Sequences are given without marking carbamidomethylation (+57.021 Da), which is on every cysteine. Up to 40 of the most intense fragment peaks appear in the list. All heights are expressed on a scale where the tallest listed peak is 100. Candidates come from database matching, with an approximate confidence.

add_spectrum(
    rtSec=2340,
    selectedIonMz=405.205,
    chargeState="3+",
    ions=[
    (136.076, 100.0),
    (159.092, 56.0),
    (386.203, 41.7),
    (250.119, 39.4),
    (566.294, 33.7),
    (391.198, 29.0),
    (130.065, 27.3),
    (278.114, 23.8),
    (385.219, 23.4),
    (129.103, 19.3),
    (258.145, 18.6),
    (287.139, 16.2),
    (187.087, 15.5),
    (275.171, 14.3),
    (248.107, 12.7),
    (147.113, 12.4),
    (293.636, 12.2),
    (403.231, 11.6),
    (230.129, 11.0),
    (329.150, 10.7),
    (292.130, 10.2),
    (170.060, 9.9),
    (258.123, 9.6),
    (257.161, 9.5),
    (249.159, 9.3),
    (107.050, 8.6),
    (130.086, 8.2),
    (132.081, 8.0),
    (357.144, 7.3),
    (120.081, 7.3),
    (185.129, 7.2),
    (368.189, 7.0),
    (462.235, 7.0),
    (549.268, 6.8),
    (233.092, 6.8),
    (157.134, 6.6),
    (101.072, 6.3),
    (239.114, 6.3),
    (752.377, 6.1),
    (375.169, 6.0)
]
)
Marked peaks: 147.113 is y1; 275.171 is y2; 403.231 is y3; 566.294 is y4; 752.377 is y5; 278.114 is b2; 391.198 is b3; 462.235 is b4; 129.103 is y1-H2O; 130.086 is y1-NH3; 257.161 is y2-H2O; 258.145 is y2-NH3; 385.219 is y3-H2O; 386.203 is y3-NH3; 549.268 is y4-NH3; 250.119 is a2; 157.134 is internal LA-CO; 185.129 is internal LA; 230.129 is internal AW-CO; 258.123 is internal AW; 292.130 is internal YQ; 101.072 is imm. Q; 136.076 is imm. Y; 159.092 is imm. W
Match: NYLAWYQQK
Reliability: 0.99
PTMs: none
Explained intensity: 75%
Measured neutral mass: 1212.593 Da
Stretches of unproven order: N1-Y2

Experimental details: Sample from Homo sapiens. Recorded for this sample: strain: HEK293T; medium: DMEM with 10% fetal calf serum and 2 mM glutamine; method: Q Exactive, HCD, label-free. The peptides result from digestion with trypsin. Fragmentation mode: HCD.